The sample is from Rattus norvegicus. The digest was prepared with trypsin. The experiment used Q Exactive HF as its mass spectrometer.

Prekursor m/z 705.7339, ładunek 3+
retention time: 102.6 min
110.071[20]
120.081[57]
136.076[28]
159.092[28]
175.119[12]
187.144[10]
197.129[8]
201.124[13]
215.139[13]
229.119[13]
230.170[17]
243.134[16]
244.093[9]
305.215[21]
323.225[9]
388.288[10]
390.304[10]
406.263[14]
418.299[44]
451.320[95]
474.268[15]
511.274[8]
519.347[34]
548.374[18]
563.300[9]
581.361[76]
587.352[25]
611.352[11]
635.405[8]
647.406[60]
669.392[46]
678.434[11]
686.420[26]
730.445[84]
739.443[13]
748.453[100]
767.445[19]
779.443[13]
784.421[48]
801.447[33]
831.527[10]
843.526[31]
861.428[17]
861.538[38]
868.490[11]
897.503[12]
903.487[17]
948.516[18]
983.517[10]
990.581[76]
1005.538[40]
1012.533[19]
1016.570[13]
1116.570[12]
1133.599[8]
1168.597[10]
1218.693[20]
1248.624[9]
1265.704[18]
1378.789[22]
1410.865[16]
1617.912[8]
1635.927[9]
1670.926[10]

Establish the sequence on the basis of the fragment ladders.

The 3+ precursor ion, m/z 705.7339, has neutral mass 2114.180 Da.

y series from the C-terminal end, starting value H2O + H+ (19.018):
y1 451.320: +432.302 = K(+304.21)
y3 669.392: +218.072 = a mass that would fit A + M(+15.99), or M + S
y4 784.421: +115.029 = D
y5 897.503: +113.082 = L/I
y6 1012.533: +115.030 = D
Beyond the last y ion, up to the whole peptide (MH+): 1102.65 = an unread stretch

b ladder as read from the N-terminus, with a proton (1.007) as the base:
b1 406.263: +405.256 = T with the terminal +304.21
b2 519.347: +113.084 = L/I
b3 647.406: +128.059 = Q
b4 748.453: +101.047 = T
b5 861.538: +113.085 = L/I
b6 990.581: +129.043 = E
b8 1218.693: +228.112 = a mass that would fit D + L/I, or E + V, or M + P

Given the precursor mass, the b ion at 990.581 and the y ion at 1012.533 break bonds that are 113.08 apart: L/I

What the steps support is [TMTpro]-TLQTLELDLD[gap 218.072]K[TMTpro]; they leave the rest open. L = Leu or Ile.

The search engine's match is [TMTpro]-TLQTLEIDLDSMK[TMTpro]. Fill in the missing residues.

218.072 = SM (calculated 218.073)
Calculated mass 2114.179 Da; observed 2114.180 Da.

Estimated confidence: 0.99
Explained peaks: 187.144 internal TL-CO, 197.129 internal TL-H2O, 201.124 internal ID-CO, 215.139 internal TL, 229.119 internal ID, 243.134 internal LE, 305.215 intact tag, 406.263 b1, 451.320 y1, 519.347 b2, 647.406 b3, 669.392 y3, 730.445 b4-H2O, 748.453 b4, 784.421 y4, 843.526 b5-H2O, 861.538 b5, 897.503 y5, 990.581 b6, 1012.533 y6, 1218.693 b8